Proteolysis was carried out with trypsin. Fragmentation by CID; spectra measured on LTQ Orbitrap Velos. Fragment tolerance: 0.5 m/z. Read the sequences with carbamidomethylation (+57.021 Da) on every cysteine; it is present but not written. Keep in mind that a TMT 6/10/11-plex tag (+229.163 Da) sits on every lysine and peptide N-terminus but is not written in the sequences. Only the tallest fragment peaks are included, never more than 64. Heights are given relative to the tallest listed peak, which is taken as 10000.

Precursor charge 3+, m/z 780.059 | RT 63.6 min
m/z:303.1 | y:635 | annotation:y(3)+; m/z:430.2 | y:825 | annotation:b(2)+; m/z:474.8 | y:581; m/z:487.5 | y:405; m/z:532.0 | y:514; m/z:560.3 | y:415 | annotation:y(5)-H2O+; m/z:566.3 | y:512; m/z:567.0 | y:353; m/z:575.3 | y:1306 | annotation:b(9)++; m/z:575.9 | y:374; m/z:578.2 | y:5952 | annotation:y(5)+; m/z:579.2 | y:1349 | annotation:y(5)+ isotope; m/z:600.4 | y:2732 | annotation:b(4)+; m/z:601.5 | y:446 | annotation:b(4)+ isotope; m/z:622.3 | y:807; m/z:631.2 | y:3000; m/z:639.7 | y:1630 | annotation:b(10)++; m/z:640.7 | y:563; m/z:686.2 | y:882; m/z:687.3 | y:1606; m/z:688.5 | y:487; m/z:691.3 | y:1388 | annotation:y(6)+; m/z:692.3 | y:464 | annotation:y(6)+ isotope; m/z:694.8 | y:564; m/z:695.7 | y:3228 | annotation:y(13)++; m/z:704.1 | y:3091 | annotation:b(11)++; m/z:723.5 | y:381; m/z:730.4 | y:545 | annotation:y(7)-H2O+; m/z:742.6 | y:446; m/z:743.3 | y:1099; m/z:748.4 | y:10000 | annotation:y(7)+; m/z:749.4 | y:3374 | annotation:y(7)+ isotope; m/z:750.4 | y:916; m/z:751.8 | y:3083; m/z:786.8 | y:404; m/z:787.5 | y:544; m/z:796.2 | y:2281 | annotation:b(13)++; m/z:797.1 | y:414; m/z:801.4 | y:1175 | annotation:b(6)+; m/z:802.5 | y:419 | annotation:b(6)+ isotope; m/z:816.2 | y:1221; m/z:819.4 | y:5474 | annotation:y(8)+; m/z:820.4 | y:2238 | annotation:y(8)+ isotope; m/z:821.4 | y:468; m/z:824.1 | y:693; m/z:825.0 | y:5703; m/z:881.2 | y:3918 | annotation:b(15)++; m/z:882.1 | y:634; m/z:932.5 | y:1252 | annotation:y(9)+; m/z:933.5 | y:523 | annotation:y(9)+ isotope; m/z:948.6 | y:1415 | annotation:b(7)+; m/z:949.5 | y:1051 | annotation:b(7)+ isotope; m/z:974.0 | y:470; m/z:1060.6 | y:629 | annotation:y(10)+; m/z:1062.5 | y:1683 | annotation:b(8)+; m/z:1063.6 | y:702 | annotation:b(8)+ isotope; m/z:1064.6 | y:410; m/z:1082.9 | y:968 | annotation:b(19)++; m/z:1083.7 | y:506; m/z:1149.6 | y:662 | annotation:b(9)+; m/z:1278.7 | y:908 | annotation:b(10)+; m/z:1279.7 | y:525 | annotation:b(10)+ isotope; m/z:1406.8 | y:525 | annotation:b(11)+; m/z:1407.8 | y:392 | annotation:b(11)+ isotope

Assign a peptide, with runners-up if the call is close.
SIGLSNFNSEQIAGICDGAR
Certainty: very strong, 99%
Runners-up: none found

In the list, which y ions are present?
y3, y5, y6, y7, y8, y9, y10 and y13.

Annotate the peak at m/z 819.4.
The ion y(8)+ accounts for m/z 819.4: the last 8 residues (AGICDGAR), charge 1+.

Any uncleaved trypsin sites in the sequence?
No.